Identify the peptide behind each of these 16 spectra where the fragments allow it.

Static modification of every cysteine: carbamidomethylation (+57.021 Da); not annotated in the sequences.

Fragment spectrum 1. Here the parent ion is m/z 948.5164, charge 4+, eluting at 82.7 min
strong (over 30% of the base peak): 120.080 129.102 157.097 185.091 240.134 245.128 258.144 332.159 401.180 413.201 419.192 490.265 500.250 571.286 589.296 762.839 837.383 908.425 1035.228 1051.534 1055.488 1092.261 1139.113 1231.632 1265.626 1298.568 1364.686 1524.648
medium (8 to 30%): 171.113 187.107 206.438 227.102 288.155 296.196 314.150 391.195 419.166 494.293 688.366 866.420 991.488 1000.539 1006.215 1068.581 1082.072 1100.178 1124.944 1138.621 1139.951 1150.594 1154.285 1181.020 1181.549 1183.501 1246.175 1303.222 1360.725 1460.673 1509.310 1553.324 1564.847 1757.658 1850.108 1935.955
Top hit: SPFSVAVSPSLDLSKIKVSGLGEKVDVGKDQEFTVK
Estimated confidence: probable, 90%
Mods: none
Stretches of unproven order: S1-P2, V5-A6, P9-L13, S14-K15, K17-V18, S19-G20, L21-K24, G28-K29, D30-E32, F33-K36
Marked peaks:
494.29	y4
866.42	y7
1051.53	y9
1150.59	y10
1265.63	y11
1364.69	y12
1935.96	y18
1082.07	y20²⁺
1138.62	y21²⁺
1246.18	y23²⁺
1006.22	y28³⁺
1035.23	y29³⁺
1124.94	y32³⁺
185.09	b2
332.16	b3
419.19	b4
589.30	b6
688.37	b7
1000.54	b20²⁺
129.10	y1-H2O
314.15	b3-H2O
401.18	b4-H2O
500.25	b5-H2O
571.29	b6-H2O
157.10	a2
391.20	a4
171.11	internal VA
187.11	internal SV
240.13	internal EK-H2O
245.13	internal PF
258.14	internal EK
413.20	internal PSLD
120.08	Imm-F

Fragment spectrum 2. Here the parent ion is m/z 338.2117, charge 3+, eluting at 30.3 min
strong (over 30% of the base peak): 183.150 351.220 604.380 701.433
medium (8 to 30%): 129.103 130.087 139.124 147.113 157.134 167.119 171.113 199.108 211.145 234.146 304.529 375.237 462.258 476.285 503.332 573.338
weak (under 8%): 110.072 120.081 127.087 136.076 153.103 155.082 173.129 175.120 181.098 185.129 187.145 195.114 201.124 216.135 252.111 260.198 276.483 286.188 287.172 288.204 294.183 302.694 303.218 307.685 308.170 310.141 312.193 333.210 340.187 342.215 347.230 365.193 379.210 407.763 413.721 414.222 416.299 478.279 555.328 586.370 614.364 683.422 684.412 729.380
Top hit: TPIPTSLRK
Estimated confidence: confident, 99%
Mods: none
Stretches of unproven order: none
Marked peaks:
147.11	y1
303.22	y2
416.30	y3
503.33	y4
604.38	y5
302.69	y5²⁺
701.43	y6
351.22	y6²⁺
407.76	y7²⁺
304.53	y8³⁺
199.11	b2
312.19	b3
129.10	y1-H2O
130.09	y1-NH3
286.19	y2-NH3
586.37	y5-H2O
683.42	y6-H2O
684.41	y6-NH3
342.22	y6-H2O²⁺
181.10	b2-H2O
294.18	b3-H2O
171.11	a2
173.13	internal SL-CO
183.15	internal PI-CO
201.12	internal SL
211.15	internal PI
555.33	internal PTSLR

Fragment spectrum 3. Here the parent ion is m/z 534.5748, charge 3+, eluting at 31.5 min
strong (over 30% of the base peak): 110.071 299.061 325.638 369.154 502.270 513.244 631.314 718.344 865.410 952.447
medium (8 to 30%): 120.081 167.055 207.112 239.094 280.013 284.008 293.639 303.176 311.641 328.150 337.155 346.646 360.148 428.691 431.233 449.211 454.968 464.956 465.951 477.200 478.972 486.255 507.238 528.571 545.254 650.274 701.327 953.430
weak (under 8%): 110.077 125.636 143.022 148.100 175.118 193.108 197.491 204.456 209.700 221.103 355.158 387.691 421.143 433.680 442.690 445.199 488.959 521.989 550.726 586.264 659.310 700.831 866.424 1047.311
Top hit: HM[+15.9949]VEHSFSEAQGAR
Estimated confidence: confident, 99%
Mods: oxidation on M2
Stretches of unproven order: H1-M2, V3-E4, G12-A13
Marked peaks:
175.12	y1
303.18	y3
431.23	y4
502.27	y5
631.31	y6
718.34	y7
865.41	y8
952.45	y9
545.25	y10²⁺
659.31	y12²⁺
650.27	b5
325.64	b5²⁺
369.15	b6²⁺
442.69	b7²⁺
550.73	b9²⁺
701.33	y7-NH3
221.10	b2-CH4SO
449.21	b4-CH4SO
360.15	b6-H2O²⁺
433.68	b7-H2O²⁺
477.20	b8-H2O²⁺
513.24	precursor-CH4SO³⁺
528.57	precursor-H2O³⁺
110.07	Imm-H
120.08	Imm-F

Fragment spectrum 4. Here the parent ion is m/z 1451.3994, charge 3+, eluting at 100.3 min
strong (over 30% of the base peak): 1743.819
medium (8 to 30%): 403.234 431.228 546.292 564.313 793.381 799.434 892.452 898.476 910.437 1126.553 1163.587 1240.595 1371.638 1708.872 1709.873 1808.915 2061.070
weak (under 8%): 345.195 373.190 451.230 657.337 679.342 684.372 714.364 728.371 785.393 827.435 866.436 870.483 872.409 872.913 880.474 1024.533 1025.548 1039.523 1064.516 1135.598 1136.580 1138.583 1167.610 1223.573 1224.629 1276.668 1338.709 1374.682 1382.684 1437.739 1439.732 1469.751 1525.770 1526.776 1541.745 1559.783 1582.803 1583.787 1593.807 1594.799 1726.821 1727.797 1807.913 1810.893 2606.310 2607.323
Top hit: ESYSVYVYKVLKQVHPDTGISSKAMGIMNSFVNDIFER
Estimated confidence: probable, 90%
Mods: none
Stretches of unproven order: E1-K23, A24-M25, G26-I27, F36-R38
Marked peaks:
451.23	y3
564.31	y4
679.34	y5
793.38	y6
892.45	y7
1039.52	y8
1126.55	y9
1240.60	y10
1371.64	y11
1541.75	y13
1743.82	y15
872.41	y15²⁺
1223.57	y10-NH3
657.34	b11-H2O²⁺
373.19	internal AMGI
872.91	y15²⁺+i

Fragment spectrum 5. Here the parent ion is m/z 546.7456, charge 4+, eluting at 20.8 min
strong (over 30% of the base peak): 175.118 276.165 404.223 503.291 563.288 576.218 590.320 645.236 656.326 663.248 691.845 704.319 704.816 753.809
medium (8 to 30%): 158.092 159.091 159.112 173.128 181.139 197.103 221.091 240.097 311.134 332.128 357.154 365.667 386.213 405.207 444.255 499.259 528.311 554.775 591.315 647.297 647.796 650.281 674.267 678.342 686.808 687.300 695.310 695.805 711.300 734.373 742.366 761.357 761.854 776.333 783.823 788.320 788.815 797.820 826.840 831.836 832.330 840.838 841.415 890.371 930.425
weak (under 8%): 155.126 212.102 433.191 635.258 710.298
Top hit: GRSCDSLNNRCEGSSVQTR at M+1
Estimated confidence: likely, 80%
Alternatives: GRSCDSLNN[+0.9840]RCEGSSVQTR, unlikely, 5%
Marked peaks (top candidate):
175.12	y1
276.17	y2
404.22	y3
503.29	y4
590.32	y5
734.37	y7
647.30	y11²⁺
704.32	y12²⁺
576.22	b5
663.25	b6
332.13	b6²⁺
776.33	b7
890.37	b8
753.81	b13²⁺
840.84	b15²⁺
158.09	y1-NH3
386.21	y3-H2O
695.31	y12-H2O²⁺
695.81	y12-NH3²⁺
197.10	b2-NH3
645.24	b6-H2O
788.32	b14-H2O²⁺
788.82	b14-NH3²⁺
831.84	b15-H2O²⁺
832.33	b15-NH3²⁺
647.80	y11²⁺+i
704.82	y12²⁺+i

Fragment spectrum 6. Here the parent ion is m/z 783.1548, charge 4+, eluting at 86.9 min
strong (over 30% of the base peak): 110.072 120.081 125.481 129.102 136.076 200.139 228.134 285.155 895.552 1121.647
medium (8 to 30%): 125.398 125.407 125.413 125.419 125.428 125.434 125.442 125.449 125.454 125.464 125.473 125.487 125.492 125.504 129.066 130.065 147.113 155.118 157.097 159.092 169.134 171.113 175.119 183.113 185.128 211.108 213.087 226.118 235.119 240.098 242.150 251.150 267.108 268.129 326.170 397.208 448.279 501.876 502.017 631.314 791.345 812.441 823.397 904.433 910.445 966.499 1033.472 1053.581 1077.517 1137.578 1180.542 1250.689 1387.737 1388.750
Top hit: NLGVQQSQGWVHYMIHEPEPHILLFR at M+1
Estimated confidence: probable, 90%
Mods: none
Stretches of unproven order: N1-L2, V4-Q8, G9-V11, H12-I15, P18-E19, P20-H21, I22-F25
Marked peaks:
175.12	y1
895.55	y7
448.28	y7²⁺
1121.65	y9
1250.69	y10
1387.74	y11
966.50	y15²⁺
1137.58	y18²⁺
228.13	b2
285.16	b3
823.40	b21³⁺
211.11	b2-NH3
268.13	b3-NH3
200.14	a2
129.10	internal GV-CO
157.10	internal GV
171.11	internal LG
235.12	internal PH
251.15	internal IH
267.11	internal HE
110.07	Imm-H
120.08	Imm-F
136.08	Imm-Y
159.09	Imm-W
1388.75	y11+i

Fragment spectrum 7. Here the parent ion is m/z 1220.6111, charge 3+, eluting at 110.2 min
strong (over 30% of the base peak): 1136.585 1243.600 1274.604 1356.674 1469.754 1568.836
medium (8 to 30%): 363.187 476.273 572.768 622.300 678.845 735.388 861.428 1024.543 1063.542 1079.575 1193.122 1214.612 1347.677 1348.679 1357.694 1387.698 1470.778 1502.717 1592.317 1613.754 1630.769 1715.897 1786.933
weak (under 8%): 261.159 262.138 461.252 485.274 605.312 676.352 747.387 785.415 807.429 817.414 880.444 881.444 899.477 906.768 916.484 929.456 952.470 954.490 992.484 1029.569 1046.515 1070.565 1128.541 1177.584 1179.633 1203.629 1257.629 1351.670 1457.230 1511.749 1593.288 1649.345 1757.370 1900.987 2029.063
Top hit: MLAEDELRDAVLLVFANKQDLPNAMNAAEITDK at M+1
Estimated confidence: likely, 80%
Alternatives: MLAEDELRDAVLLVFAN[+0.9840]KQDLPNAMNAAEITDK, unlikely, 5%
Marked peaks (top candidate):
262.14	y2
363.19	y3
476.27	y4
605.31	y5
676.35	y6
747.39	y7
861.43	y8
992.48	y9
1274.60	y12
1387.70	y13
1502.72	y14
1630.77	y15
572.77	b10²⁺
1243.60	b11
622.30	b11²⁺
1356.67	b12
678.85	b12²⁺
1469.75	b13
735.39	b13²⁺
1568.84	b14
1715.90	b15
1786.93	b16
1900.99	b17
2029.06	b18
1136.59	b20²⁺
1193.12	b21²⁺
1592.32	b29²⁺
1613.75	y15-NH3
1070.57	b19-NH3²⁺
1214.61	precursor-NH3³⁺
461.25	internal FANK
485.27	internal KQDL

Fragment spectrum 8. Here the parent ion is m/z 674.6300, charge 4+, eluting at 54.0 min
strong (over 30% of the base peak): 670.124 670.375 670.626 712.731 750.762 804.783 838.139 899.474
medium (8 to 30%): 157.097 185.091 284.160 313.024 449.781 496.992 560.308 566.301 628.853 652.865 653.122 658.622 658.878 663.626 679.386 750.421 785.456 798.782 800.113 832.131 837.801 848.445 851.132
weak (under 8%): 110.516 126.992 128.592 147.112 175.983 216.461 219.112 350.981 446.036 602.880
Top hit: SPVYLTVLKHGDGTTLDIM[+15.9949]LKLHK
Estimated confidence: probable, 90%
Mods: oxidation on M19
Stretches of unproven order: T6-D17, M19-L22
Marked peaks:
147.11	y1
785.46	y6
449.78	y7²⁺
712.73	y19³⁺
750.42	y20³⁺
837.80	y22³⁺
652.87	y23⁴⁺
185.09	b2
284.16	b3
560.31	b5
899.47	b17²⁺
804.78	b22³⁺
157.10	a2
658.62	precursor-CH4SO⁴⁺
670.12	precursor-H2O⁴⁺
670.38	precursor-NH3⁴⁺
653.12	y23⁴⁺+i
658.88	precursor-CH4SO⁴⁺+i
670.63	precursor-NH3⁴⁺+i
750.76	y20³⁺+i
838.14	y22³⁺+i

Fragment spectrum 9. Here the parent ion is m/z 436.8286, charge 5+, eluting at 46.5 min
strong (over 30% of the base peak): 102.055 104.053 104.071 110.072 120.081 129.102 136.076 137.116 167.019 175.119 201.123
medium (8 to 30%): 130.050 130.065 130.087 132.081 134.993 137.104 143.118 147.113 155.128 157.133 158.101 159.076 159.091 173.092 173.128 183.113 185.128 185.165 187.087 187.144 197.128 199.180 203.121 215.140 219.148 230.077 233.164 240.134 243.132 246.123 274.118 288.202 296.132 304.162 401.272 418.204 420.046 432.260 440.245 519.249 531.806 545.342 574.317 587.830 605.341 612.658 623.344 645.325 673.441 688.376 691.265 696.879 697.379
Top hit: MVNDAEKFAEEDKKLKER
Estimated confidence: confident, 99%
Mods: none
Stretches of unproven order: M1-N3, A5-K7, E10-D12
Marked peaks:
175.12	y1
304.16	y2
432.26	y3
545.34	y4
673.44	y5
401.27	y6²⁺
587.83	y9²⁺
623.34	y10²⁺
696.88	y11²⁺
574.32	y14³⁺
612.66	y15³⁺
688.38	y11-NH3²⁺
203.12	a2
102.06	Imm-E
104.05	Imm-M
120.08	Imm-F
697.38	y11²⁺+i

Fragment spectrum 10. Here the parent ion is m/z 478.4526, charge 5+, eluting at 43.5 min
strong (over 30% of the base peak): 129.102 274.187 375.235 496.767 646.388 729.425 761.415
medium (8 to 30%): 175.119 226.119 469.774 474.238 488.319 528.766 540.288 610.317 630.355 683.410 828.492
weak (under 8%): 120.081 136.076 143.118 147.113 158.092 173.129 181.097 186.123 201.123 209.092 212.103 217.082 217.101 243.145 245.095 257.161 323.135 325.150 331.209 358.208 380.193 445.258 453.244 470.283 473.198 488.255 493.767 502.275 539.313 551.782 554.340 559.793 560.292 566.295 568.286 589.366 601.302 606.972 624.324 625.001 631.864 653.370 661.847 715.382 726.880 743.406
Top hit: M[+15.9949]PSGKTARPNITDNKDGTITVR
Estimated confidence: confident, 99%
Mods: oxidation on M1
Stretches of unproven order: M1-P2, S3-N10
Marked peaks:
175.12	y1
274.19	y2
375.24	y3
488.32	y4
589.37	y5
646.39	y6
761.42	y7
445.26	y8²⁺
502.28	y9²⁺
559.79	y10²⁺
610.32	y11²⁺
715.38	y20³⁺
245.10	b2
528.77	b10²⁺
158.09	y1-NH3
257.16	y2-NH3
358.21	y3-NH3
743.41	y7-H2O
493.77	y9-NH3²⁺
181.10	b2-CH4SO
325.15	b4-CH4SO
453.24	b5-CH4SO
217.10	a2
173.13	internal TV-CO
186.12	internal GK
201.12	internal TV
212.10	internal PN
217.08	internal TD
243.15	internal NK
473.20	internal DNKD
560.29	y10²⁺+i

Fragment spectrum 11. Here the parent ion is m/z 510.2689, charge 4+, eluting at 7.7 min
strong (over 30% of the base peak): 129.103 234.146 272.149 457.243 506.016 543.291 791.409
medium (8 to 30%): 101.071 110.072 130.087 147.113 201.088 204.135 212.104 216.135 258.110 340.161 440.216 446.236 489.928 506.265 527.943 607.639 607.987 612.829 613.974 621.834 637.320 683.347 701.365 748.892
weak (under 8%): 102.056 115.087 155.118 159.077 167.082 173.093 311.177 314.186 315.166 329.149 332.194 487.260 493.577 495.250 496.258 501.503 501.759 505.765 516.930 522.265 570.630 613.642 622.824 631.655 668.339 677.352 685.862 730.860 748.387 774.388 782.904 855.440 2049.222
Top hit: KAEGAPNQGRKAEGTPNQGK
Estimated confidence: confident, 99%
Mods: none
Stretches of unproven order: G4-A5, P6-N7, G9-E13, G14-T15
Marked peaks:
147.11	y1
204.14	y2
332.19	y3
446.24	y4
543.29	y5
272.15	y5²⁺
701.37	y7
621.83	y12²⁺
685.86	y13²⁺
791.41	y15²⁺
527.94	y15³⁺
855.44	y17²⁺
570.63	y17³⁺
613.64	y18³⁺
637.32	y19³⁺
457.24	b5
668.34	b7
748.39	b15²⁺
129.10	y1-H2O
130.09	y1-NH3
314.19	y3-H2O
315.17	y3-NH3
683.35	y7-H2O
506.27	y10-H2O²⁺
612.83	y12-H2O²⁺
677.35	y13-NH3²⁺
782.90	y15-NH3²⁺
440.22	b5-NH3
496.26	b10-H2O²⁺
505.77	precursor-H2O⁴⁺
506.02	precursor-NH3⁴⁺
159.08	internal GT
173.09	internal AE-CO
201.09	internal AE
212.10	internal PN
258.11	internal AEG
329.15	internal AEGA
340.16	internal PNQ
101.07	Imm-Q
102.06	Imm-E
748.89	b15²⁺+i

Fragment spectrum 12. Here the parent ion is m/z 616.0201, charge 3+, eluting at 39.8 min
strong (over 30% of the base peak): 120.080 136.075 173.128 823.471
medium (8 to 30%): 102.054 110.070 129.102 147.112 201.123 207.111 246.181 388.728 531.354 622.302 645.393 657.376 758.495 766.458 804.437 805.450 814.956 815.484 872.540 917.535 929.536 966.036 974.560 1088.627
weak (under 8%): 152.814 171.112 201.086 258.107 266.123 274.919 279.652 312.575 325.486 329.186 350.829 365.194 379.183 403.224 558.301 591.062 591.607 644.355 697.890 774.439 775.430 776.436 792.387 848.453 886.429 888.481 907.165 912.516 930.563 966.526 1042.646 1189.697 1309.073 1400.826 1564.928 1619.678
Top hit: SINSRVFIGNLNTALVK
Estimated confidence: probable, 90%
Alternatives: SINSRVFIGNLNTAIVK, unlikely, 10%
Mods: none
Stretches of unproven order: S1-I2, S4-R5, N10-L11, T13-L15
Marked peaks (top candidate):
147.11	y1
246.18	y2
531.35	y5
645.39	y6
929.54	y9
1042.65	y10
1189.70	y11
766.46	y14²⁺
823.47	y15²⁺
201.12	b2
558.30	b5
279.65	b5²⁺
657.38	b6
329.19	b6²⁺
804.44	b7
917.54	b8
974.56	b9
129.10	y1-H2O
912.52	y9-NH3
814.96	y15-NH3²⁺
173.13	a2
776.44	a7
171.11	internal IG
120.08	Imm-F

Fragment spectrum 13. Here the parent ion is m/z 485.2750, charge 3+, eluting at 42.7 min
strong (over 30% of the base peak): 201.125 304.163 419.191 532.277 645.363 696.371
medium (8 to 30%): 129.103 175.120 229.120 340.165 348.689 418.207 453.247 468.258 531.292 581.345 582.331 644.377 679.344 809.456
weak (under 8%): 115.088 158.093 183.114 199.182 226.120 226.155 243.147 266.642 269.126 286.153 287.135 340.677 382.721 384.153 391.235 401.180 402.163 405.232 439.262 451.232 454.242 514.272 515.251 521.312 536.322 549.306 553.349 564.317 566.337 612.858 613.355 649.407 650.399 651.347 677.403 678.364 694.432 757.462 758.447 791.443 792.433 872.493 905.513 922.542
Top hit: DLKPQNLLIN[+0.9840]ER
Estimated confidence: confident, 99%
Mods: deamidation on N10
Stretches of unproven order: D1-L2, P4-Q5
Marked peaks:
175.12	y1
304.16	y2
419.19	y3
532.28	y4
266.64	y4²⁺
645.36	y5
758.45	y6
872.49	y7
549.31	y9²⁺
613.36	y10²⁺
229.12	b2
582.33	b5
696.37	b6
348.69	b6²⁺
809.46	b7
405.23	b7²⁺
922.54	b8
158.09	y1-NH3
286.15	y2-H2O
287.14	y2-NH3
401.18	y3-H2O
402.16	y3-NH3
514.27	y4-H2O
515.25	y4-NH3
564.32	b5-H2O
678.36	b6-H2O
679.34	b6-NH3
791.44	b7-H2O
792.43	b7-NH3
905.51	b8-NH3
201.13	a2
226.12	internal PQ
226.16	internal KP
340.17	internal PQN
453.25	internal PQNL
468.26	internal KPQN
566.34	internal PQNLL

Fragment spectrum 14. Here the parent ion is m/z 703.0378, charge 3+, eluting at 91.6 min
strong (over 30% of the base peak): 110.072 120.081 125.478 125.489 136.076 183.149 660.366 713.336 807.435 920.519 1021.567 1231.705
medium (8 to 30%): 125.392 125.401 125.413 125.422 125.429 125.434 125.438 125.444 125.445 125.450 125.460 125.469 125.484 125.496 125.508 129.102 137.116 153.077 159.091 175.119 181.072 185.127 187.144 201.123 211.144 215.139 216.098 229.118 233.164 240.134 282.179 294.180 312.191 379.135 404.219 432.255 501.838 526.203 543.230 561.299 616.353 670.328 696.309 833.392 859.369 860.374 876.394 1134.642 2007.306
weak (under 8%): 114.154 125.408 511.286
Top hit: [+43.0058]-HSQFIGYPITLFVEKER
Estimated confidence: confident, 99%
Mods: carbamylation on the N-terminus
Stretches of unproven order: S2-F4, I5-G6, K15-E16
Marked peaks:
175.12	y1
432.26	y3
561.30	y4
660.37	y5
807.44	y6
404.22	y6²⁺
920.52	y7
1021.57	y8
511.29	y8²⁺
1134.64	y9
1231.71	y10
616.35	y10²⁺
181.07	b1
543.23	b4
713.34	b6
876.39	b7
379.14	b3-NH3
526.20	b4-NH3
696.31	b6-NH3
859.37	b7-NH3
153.08	a1
183.15	internal PI-CO
187.14	internal IT-CO
201.12	internal VE-CO
211.14	internal PI
215.14	internal IT
216.10	internal SQ
229.12	internal VE
294.18	internal PIT-H2O
312.19	internal PIT
110.07	Imm-H
120.08	Imm-F
136.08	Imm-Y

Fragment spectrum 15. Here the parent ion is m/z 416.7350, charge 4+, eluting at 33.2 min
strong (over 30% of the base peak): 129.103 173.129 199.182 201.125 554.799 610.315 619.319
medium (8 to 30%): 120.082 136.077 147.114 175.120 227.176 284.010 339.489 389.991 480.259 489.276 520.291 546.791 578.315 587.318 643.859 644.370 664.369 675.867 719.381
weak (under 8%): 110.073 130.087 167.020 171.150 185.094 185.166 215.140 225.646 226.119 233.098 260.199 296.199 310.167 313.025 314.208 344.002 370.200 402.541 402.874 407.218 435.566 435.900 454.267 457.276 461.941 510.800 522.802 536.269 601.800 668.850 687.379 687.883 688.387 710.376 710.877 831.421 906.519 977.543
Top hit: LLSLEMANKKEM[+15.9949]LK
Estimated confidence: confident, 99%
Mods: oxidation on M12
Stretches of unproven order: N8-K9, E11-M12
Marked peaks:
147.11	y1
260.20	y2
536.27	y4
664.37	y5
906.52	y7
977.54	y8
489.28	y8²⁺
554.80	y9²⁺
370.20	y9³⁺
619.32	y10²⁺
675.87	y11²⁺
719.38	y12²⁺
227.18	b2
314.21	b3
687.38	b6
129.10	y1-H2O
130.09	y1-NH3
457.28	y8-CH4SO²⁺
522.80	y9-CH4SO²⁺
587.32	y10-CH4SO²⁺
610.32	y10-H2O²⁺
643.86	y11-CH4SO²⁺
710.38	y12-H2O²⁺
296.20	b3-H2O
199.18	a2
173.13	internal LS-CO
201.13	internal LS
710.88	y12-H2O²⁺+i

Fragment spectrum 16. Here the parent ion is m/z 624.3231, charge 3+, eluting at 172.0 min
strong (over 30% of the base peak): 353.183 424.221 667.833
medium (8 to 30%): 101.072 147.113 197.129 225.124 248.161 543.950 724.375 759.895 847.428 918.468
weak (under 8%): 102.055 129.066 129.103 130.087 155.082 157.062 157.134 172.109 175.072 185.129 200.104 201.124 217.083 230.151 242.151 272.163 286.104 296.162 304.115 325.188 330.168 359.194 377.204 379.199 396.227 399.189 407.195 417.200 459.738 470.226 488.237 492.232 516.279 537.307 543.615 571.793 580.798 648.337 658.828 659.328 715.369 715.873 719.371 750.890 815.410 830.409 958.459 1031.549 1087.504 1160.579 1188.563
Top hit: [-17.0265]-QLQALSSELAQARDETK
Estimated confidence: confident, 99%
Mods: cyclisation to pyroglutamate on the N-terminus
Stretches of unproven order: Q1-L2
Marked peaks:
147.11	y1
248.16	y2
377.20	y3
492.23	y4
648.34	y5
719.37	y6
847.43	y7
918.47	y8
459.74	y8²⁺
1031.55	y9
516.28	y9²⁺
580.80	y10²⁺
667.83	y12²⁺
724.38	y13²⁺
759.90	y14²⁺
225.12	b2
353.18	b3
424.22	b4
537.31	b5
129.10	y1-H2O
130.09	y1-NH3
230.15	y2-H2O
359.19	y3-H2O
830.41	y7-NH3
571.79	y10-H2O²⁺
658.83	y12-H2O²⁺
715.37	y13-H2O²⁺
750.89	y14-H2O²⁺
815.41	y15-NH3²⁺
407.20	b4-NH3
197.13	a2
325.19	a3
396.23	a4
157.06	internal SS-H2O
157.13	internal AL-CO
172.11	internal QA-CO
175.07	internal SS
185.13	internal AL
200.10	internal QA
201.12	internal LS
217.08	internal SE
242.15	internal LQ
272.16	internal ALS
286.10	internal SSE-H2O
304.12	internal SSE
330.17	internal SEL
417.20	internal LSSE
101.07	Imm-Q
102.06	Imm-E
659.33	y12-H2O²⁺+i
715.87	y13-H2O²⁺+i

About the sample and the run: The sample under study is from Homo sapiens. Digestion enzyme: trypsin. The experiment used HCD for fragmentation.